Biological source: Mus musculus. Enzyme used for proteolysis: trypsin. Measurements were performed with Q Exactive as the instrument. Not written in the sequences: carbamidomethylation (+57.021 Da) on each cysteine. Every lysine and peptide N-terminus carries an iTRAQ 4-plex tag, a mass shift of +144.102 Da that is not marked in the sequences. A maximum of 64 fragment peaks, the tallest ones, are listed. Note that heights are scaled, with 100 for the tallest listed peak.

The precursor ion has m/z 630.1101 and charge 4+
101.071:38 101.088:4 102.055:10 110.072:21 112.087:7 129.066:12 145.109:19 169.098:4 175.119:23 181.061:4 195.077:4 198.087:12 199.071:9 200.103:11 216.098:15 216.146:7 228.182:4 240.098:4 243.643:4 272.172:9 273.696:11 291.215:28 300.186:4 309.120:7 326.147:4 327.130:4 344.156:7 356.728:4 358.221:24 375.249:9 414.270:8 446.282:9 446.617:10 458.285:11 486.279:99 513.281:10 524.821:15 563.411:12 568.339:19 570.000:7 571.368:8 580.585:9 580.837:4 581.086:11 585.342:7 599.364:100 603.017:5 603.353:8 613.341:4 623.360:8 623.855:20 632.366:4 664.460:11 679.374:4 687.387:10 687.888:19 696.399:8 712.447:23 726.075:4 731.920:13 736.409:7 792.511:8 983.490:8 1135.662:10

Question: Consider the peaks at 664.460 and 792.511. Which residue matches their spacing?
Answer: Observed 128.051, residue mass 128.059, matched to glutamine (Q).

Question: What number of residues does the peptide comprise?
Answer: Length: 20 residues.

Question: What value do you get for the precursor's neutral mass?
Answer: The expression (m/z − 1.00728) × 4 evaluates to 2516.411 Da.

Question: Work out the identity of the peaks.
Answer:
Q immonium	101.07
GA internal	129.07
intact tag	145.11
QS-18 internal	198.09
AQ internal	200.10
QS internal	216.10
b1	216.15
y2-17^2	273.70
y1	291.22
QSQ-18 internal	326.15
QSQ internal	344.16
b3	358.22
a4	458.29
b4	486.28
y7^2	524.82
y2	563.41
y8^2	568.34
a5	571.37
b5	599.36
y9-18^2	623.36
y9-17^2	623.86
y9^2	632.37
y3	664.46
y10-18^2	687.39
y10-17^2	687.89
y10^2	696.40
b6	712.45
y11^2	731.92
y4	792.51
y8	1135.66

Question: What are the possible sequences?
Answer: AAAQLLQSQAQQSGAQQTKK [firm, 99%]

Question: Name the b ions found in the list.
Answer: b1, b3, b4, b5 and b6.